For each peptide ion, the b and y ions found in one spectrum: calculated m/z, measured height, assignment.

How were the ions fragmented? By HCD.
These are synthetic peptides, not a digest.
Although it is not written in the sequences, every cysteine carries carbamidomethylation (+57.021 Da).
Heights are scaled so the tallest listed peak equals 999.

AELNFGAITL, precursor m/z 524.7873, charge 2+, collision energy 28
132.102 (Intensität 539) <y1>
201.087 (Intensität 320) <b2>
233.150 (Intensität 999) <y2>
314.171 (Intensität 60) <b3>
346.234 (Intensität 50) <y3>
428.214 (Intensität 80) <b4>
575.282 (Intensität 80) <b5>
632.304 (Intensität 50) <b6>
703.341 (Intensität 280) <b7>
816.425 (Intensität 140) <b8>

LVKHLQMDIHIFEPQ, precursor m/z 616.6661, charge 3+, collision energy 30
147.076 (Intensität 310) <y1>
213.160 (Intensität 50) <b2>
244.129 (Intensität 999) <y2>
341.255 (Intensität 10) <b3>
360.232 (Intensität 20) <b6++>
373.172 (Intensität 10) <y3>
478.314 (Intensität 30) <b4>
483.265 (Intensität 40) <b8++>
539.807 (Intensität 20) <b9++>
591.398 (Intensität 50) <b5>
608.337 (Intensität 669) <b10++>
633.324 (Intensität 30) <y5>
664.879 (Intensität 300) <b11++>
719.456 (Intensität 20) <b6>
738.413 (Intensität 180) <b12++>
754.372 (Intensität 10) <y12++>
802.935 (Intensität 470) <b13++>
851.461 (Intensität 50) <b14++>
965.524 (Intensität 60) <b8>
1078.608 (Intensität 50) <b9>
1215.667 (Intensität 20) <b10>

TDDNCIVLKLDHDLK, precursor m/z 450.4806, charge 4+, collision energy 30
147.113 (Intensität 430) <y1>
217.082 (Intensität 390) <b2>
256.645 (Intensität 30) <y4++>
260.197 (Intensität 999) <y2>
332.109 (Intensität 140) <b3>
360.885 (Intensität 30) <y9+++>
375.224 (Intensität 140) <y3>
398.580 (Intensität 20) <y10+++>
434.748 (Intensität 519) <y7++>
446.152 (Intensität 200) <b4>
451.923 (Intensität 20) <y11+++>
491.290 (Intensität 529) <y8++>
512.283 (Intensität 400) <y4>
540.824 (Intensität 779) <y9++>
597.366 (Intensität 370) <y10++>
606.182 (Intensität 400) <b5>
627.310 (Intensität 360) <y5>
677.382 (Intensität 390) <y11++>
734.403 (Intensität 140) <y12++>
740.394 (Intensität 749) <y6>
868.489 (Intensität 460) <y7>
981.573 (Intensität 220) <y8>
1080.641 (Intensität 140) <y9>